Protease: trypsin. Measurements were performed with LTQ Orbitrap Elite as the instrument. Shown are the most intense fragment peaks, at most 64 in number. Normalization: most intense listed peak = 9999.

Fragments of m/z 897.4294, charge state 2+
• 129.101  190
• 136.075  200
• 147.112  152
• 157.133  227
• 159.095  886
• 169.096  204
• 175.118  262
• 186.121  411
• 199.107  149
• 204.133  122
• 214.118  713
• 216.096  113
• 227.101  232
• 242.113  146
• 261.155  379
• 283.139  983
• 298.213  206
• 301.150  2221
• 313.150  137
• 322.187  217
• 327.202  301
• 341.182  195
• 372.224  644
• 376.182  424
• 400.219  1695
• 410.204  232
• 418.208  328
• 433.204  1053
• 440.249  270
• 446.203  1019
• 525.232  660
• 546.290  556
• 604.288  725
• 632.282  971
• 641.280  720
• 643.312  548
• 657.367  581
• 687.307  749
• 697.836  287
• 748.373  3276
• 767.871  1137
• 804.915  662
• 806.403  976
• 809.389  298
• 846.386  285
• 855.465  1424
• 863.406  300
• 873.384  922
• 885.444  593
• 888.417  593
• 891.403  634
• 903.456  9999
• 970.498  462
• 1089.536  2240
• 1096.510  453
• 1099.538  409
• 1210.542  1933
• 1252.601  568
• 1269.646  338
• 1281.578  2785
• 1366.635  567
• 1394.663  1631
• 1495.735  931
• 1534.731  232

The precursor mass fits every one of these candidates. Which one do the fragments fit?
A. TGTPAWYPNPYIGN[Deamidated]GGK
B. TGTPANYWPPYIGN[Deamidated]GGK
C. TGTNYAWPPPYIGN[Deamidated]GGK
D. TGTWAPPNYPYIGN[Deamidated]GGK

Answer: B

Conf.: confident
What each peak is: {"129.101": "y1-H2O+", "136.075": "Imm-Y", "147.112": "y1+", "169.096": "PA internal", "199.107": "TP internal", "204.133": "y2+", "242.113": "b3-H2O+", "261.155": "y3+", "283.139": "PAN internal", "376.182": "y4+", "410.204": "b5-H2O+", "433.204": "y5+", "446.203": "PANY internal", "525.232": "b6-NH3+", "546.290": "y6+", "632.282": "PANYW internal", "643.312": "PPYIGN[Deamidated] internal", "687.307": "b7-H2O+", "767.871": "y14++", "806.403": "y8+", "809.389": "y15-H2O++", "863.406": "a8+", "873.384": "b8-H2O+", "888.417": "precursor-H2O++", "891.403": "b8+", "903.456": "y9+", "1089.536": "y10+", "1252.601": "y11+", "1366.635": "y12+", "1534.731": "y14+"}